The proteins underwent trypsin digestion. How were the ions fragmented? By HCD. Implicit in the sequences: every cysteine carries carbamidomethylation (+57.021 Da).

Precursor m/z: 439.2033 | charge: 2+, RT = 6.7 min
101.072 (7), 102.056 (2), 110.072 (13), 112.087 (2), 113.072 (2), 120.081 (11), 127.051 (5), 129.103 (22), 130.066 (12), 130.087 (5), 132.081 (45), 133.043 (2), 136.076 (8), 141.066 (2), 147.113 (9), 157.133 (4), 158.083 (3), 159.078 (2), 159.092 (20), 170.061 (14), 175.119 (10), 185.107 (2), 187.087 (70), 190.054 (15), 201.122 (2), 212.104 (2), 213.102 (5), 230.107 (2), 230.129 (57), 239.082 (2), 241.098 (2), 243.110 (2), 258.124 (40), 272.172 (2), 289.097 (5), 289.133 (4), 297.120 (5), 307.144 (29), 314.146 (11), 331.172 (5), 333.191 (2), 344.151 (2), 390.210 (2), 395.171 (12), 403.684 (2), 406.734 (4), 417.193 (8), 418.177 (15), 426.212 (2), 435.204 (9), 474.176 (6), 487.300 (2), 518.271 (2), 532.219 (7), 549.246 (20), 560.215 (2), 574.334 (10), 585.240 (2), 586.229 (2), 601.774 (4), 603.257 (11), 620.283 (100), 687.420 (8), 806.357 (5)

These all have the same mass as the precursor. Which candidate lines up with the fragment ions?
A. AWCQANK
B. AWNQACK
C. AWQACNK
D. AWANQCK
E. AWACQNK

Answer: D, AWANQCK.

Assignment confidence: 99%
Annotation: 101.07 = immonium Q, 129.10 = y1-H2O, 130.09 = y1-NH3, 133.04 = immonium C(cam), 147.11 = y1, 159.09 = immonium W, 230.13 = a2, 243.11 = internal-NQ, 258.12 = b2, 289.10 = internal-QC, 289.13 = y2-H2O, 307.14 = y2, 314.15 = internal-ANQ, 395.17 = y6-NH3^2, 403.68 = y6^2, 417.19 = y3-H2O, 418.18 = y3-NH3, 435.20 = y3, 474.18 = internal-ANQC, 532.22 = y4-NH3, 549.25 = y4, 603.26 = y5-NH3, 620.28 = y5, 806.36 = y6